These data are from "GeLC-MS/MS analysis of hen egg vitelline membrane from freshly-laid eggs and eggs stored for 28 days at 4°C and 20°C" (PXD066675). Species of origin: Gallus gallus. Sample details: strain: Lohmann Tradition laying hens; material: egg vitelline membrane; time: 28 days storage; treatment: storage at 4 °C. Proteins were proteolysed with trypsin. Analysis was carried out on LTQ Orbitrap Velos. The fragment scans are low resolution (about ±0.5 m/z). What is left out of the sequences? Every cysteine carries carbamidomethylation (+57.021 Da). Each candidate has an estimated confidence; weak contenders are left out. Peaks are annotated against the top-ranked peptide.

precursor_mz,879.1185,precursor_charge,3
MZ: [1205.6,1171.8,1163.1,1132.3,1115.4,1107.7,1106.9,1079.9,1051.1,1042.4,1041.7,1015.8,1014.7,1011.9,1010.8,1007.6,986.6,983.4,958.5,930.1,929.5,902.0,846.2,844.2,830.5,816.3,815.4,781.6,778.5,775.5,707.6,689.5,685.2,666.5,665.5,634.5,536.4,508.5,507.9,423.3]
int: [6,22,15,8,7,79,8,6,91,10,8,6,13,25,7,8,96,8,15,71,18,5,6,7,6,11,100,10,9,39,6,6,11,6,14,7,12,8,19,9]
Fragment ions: b3 at 423.3; y9^2 at 507.9; b4 at 536.4; b5 at 665.5; b5+i at 666.5; y13^2 or b11^2 at 685.2; y6 at 689.5; b6 at 778.5; y21^3 at 781.6; y15^2 at 815.4; y22^3 at 830.5; y17^2 at 929.5; b8 at 1007.6; y9 at 1014.7; y9+i at 1015.8; y19-H2O^2 at 1041.7
Proposed peptides:
1. FFQLEINDPYTGPVPLDDKLASR - 90%
Formula: C121H183N29O37; Theoretical neutral mass: 2634.3330 Da; Error: +0.3 ppm; Source protein: Long intergenic non-protein coding RNA 954 (LINC00954, A0A8V0XAA5); Precursor neutral mass: 2634.334 Da